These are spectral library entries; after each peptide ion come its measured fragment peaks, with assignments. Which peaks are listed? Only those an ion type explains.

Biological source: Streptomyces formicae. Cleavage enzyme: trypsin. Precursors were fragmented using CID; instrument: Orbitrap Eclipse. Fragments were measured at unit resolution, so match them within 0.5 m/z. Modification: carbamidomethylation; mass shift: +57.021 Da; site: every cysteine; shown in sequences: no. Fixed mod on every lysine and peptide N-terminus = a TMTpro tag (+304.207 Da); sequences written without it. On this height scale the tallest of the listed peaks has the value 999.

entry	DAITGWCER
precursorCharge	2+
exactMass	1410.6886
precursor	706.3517
m=420.26;h=446 "b1"
m=491.28;h=149 "b2"
m=604.36;h=290 "b3"
m=697.48;h=999 "parent-H2O²⁺"
m=762.37;h=129 "b5"
m=791.32;h=64 "y6-NH3"
m=808.31;h=191 "y6"
m=920.48;h=54 "a6"
m=921.39;h=157 "y7"
m=948.52;h=170 "b6"
m=992.45;h=769 "y8"
m=993.39;h=178 "y8 iso1"
m=1237.52;h=278 "b8"
m=1238.53;h=47 "b8 iso1"
Match probability: 99%

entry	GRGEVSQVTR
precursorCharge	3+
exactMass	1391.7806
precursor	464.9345
m=158.06;h=52 "y1-NH3"
m=175.09;h=234 "y1"
m=259.07;h=83 "y2-NH3"
m=259.65;h=196 "b2²⁺"
m=276.14;h=45 "y2"
m=352.65;h=407 "b4²⁺"
m=375.20;h=114 "y3"
m=402.20;h=49 "b5²⁺"
m=445.74;h=57 "b6²⁺"
m=459.03;h=591 "parent-H2O³⁺"
m=503.27;h=92 "y4"
m=509.79;h=359 "b7²⁺"
m=558.35;h=73 "b3-NH3"
m=559.32;h=573 "b8²⁺"
m=590.35;h=317 "y5"
m=609.80;h=999 "b9²⁺"
m=687.40;h=165 "b4-NH3"
m=689.36;h=303 "y6"
m=875.46;h=98 "y8"
m=876.40;h=22 "y8 iso1"
Match probability: 99%